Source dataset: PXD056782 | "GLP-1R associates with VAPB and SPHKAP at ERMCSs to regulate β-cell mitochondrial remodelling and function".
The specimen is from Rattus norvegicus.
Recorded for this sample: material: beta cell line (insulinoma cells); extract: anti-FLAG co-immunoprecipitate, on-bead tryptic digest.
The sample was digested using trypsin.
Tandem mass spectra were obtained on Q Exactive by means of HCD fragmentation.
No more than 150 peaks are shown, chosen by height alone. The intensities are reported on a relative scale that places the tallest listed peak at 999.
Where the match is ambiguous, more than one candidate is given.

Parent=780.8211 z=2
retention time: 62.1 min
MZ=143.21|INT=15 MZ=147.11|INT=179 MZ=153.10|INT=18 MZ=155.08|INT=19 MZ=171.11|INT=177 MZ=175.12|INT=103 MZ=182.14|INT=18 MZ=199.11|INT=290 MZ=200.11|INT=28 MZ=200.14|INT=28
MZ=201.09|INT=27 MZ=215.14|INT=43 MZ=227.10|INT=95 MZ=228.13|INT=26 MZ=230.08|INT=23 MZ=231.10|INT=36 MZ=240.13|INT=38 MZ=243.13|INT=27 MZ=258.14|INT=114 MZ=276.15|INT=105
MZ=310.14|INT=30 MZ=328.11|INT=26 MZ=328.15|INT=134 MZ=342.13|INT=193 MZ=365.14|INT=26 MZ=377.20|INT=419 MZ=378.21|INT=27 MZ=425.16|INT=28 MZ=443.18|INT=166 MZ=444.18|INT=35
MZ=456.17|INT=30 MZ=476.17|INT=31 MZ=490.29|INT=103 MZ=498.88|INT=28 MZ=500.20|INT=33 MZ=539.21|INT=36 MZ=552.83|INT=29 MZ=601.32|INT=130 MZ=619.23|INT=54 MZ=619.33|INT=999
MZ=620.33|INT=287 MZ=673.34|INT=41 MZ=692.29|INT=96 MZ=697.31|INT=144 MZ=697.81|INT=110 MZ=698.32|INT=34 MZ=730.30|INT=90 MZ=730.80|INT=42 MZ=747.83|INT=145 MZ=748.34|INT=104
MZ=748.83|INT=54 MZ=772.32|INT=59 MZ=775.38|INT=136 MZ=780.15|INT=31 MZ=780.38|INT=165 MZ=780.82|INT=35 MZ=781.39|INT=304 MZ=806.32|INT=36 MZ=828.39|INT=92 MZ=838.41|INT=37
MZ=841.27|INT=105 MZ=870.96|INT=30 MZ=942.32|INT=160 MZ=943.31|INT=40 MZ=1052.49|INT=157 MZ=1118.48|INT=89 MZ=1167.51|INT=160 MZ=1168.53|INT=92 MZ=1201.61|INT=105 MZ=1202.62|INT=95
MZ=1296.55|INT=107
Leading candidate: TPEDGGYSC(diox)EITEK (strong)
Mods: dioxidation on C9
Chemical formula: C63H97N15O29S
Theoretical neutral mass: 1559.6297 Da
Mass error: -1.3 ppm
Species: Rattus norvegicus
Precursor neutral mass: 1559.628 Da
Order not fixed by the main ion series: G6-C9
Annotation: y5+ 619.33 | y3+ 377.20 | b2+ 199.11 | y5+ isotope 620.33 | int PED 342.13 | y1+ 147.11 | a2+ 171.11 | b4+ 443.18 | b9+ 942.32 | b3+ 328.15 | y5-H2O+ 601.32 | y2-H2O+ 258.14 | y2+ 276.15 | y4+ 490.29 | int PE 227.10 | y13++ 730.30 | precursor-NH3++ 772.32 | int PEDGGY 619.23 | int IT 215.14 | y13++ isotope 730.80 | b9+ isotope 943.31 | int TE 231.10 | b6-H2O+ 539.21 | precursor++ 780.82 | b4+ isotope 444.18 | b5+ 500.20 | int PEDGG 456.17 | b3-H2O+ 310.14 | b2+ isotope 200.11 | b4-H2O+ 425.16 | y3+ isotope 378.21 | int EI 243.13 | int GGYS 365.14 | int DGG 230.08